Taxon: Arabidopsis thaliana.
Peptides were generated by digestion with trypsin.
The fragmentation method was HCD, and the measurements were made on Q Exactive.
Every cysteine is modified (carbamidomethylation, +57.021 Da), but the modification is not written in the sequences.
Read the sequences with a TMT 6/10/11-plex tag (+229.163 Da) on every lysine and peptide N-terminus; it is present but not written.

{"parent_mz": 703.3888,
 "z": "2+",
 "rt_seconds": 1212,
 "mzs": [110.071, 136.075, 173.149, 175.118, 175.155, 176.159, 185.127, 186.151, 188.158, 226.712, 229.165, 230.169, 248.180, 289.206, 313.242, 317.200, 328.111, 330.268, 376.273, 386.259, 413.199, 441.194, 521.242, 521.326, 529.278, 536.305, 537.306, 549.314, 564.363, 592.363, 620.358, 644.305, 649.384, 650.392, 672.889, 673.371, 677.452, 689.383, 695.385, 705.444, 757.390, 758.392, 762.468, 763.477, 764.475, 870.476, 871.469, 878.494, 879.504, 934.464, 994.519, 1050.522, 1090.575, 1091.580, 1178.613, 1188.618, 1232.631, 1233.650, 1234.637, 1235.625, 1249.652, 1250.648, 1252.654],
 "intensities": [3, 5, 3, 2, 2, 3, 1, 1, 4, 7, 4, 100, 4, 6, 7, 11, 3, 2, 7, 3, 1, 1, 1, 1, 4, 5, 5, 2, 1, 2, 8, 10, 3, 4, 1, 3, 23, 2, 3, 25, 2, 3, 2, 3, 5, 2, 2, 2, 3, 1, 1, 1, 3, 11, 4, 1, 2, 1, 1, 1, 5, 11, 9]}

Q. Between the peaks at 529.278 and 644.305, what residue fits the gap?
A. The observed gap, 115.027, agrees with the residue mass of aspartate (D), 115.027.

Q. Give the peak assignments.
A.
376.273 → y_1
536.305 → y_2
649.384 → y_3
762.468 → y_4
317.200 → b_1
529.278 → b_3
644.305 → b_4
757.390 → b_5
870.476 → b_6
289.206 → a_1
386.259 → a_2
230.169 → cleaved tag
871.469 → b_6 13C

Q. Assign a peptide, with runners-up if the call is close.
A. SPDDIICK (99%)

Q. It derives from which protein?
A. MLP-like protein 328 (MLP328, Q9ZVF3), residues 108 to 115.

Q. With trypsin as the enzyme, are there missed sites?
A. Count: 0.

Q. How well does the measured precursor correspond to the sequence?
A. Calc. m/z 703.3917, error -4.1 ppm.

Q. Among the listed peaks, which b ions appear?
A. b1, b3, b4, b5 and b6.